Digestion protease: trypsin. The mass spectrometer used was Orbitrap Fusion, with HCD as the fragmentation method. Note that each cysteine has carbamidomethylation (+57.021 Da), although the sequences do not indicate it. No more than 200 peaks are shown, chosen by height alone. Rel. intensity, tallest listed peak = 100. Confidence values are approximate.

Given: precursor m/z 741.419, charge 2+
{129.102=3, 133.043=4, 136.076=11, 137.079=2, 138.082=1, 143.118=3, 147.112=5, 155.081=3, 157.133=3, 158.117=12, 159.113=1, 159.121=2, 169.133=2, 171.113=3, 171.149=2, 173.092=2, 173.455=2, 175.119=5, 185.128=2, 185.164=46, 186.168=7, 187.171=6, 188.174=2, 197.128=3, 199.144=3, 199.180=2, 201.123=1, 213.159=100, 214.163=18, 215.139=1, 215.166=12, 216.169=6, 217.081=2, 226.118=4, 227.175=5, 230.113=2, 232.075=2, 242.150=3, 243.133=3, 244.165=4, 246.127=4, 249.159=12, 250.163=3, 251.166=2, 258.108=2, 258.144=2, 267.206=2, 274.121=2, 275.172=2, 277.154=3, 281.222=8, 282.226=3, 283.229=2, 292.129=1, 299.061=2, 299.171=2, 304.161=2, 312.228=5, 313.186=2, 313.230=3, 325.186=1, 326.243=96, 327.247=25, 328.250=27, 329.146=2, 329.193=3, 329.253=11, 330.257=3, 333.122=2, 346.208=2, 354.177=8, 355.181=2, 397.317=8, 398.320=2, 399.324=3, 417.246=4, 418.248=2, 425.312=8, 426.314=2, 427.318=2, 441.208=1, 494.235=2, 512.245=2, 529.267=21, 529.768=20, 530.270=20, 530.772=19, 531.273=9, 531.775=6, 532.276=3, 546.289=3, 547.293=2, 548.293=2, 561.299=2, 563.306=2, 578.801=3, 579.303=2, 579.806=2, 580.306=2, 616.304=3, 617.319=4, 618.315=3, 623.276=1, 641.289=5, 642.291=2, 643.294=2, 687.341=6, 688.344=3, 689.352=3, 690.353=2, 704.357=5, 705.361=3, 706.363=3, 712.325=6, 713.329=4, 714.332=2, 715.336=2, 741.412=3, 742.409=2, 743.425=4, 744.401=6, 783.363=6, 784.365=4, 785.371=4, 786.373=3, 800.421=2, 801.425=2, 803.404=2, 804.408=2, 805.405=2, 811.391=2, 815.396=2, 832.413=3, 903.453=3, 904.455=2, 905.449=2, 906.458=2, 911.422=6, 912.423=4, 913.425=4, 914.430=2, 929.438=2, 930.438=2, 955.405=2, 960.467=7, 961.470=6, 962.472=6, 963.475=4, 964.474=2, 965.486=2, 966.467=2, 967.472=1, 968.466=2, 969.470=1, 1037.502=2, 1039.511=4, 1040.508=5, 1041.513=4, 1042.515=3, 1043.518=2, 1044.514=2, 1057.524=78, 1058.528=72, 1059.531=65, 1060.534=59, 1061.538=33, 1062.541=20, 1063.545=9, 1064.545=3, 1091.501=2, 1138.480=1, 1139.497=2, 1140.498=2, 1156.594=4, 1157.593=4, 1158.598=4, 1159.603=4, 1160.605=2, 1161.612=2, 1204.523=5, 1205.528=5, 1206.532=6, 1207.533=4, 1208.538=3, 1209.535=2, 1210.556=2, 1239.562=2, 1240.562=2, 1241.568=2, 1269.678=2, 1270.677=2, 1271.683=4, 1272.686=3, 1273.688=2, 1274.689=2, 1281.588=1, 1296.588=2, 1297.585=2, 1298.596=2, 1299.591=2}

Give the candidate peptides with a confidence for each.
1. VILVPGAQSAEAAQK [firm]

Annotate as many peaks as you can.
ion	m/z
b2	213.159
b3	326.243
y11	1057.524
y11 13C	1058.528
y11 13C2	1059.531
y11 13C3	1060.534
a2	185.164
b3 13C	327.247
y11^2	529.267
y11^2 13C	529.768
y11^2 13C2	530.270
y11^2 13C3	530.772
b2 13C	214.163
internal PGAQ	354.177
a4	397.317
b4	425.312
a2 13C	186.168
y10	960.467
y10 13C2	962.472
y10 13C	961.470
y7	704.357
y11-NH3	1040.508
y1	147.112
internal IL	227.175
y4	417.246
y10 13C3	963.475
y12	1156.594
internal PGA	226.118
y12 13C3	1159.603
y6	617.319
y11-H2O	1039.511
y12 13C	1157.593
y11-NH3 13C	1041.513
y12 13C2	1158.598
y12^2	578.801
y7 13C	705.361
y1-H2O	129.102
y5	546.289
y11-NH3 13C2	1042.515
y8	832.413
internal PG	155.081
internal VP	197.128
y9	903.453
y2	275.172
y13	1269.678
b4 13C	426.314
y11-NH3 13C3	1043.518
internal PGAQSA	512.245
y12^2 13C	579.303
y13 13C	1270.677
a4 13C	398.320
internal IL-CO	199.180
y9 13C	904.455
y12^2 13C2	579.806
y2-NH3	258.144
internal VP-CO	169.133
y3	346.208
y12^2 13C3	580.306
y8-NH3	815.396
y4 13C	418.248
internal PGAQ 13C	355.181
y5 13C	547.293
internal PGAQS	441.208
internal VPGA	325.186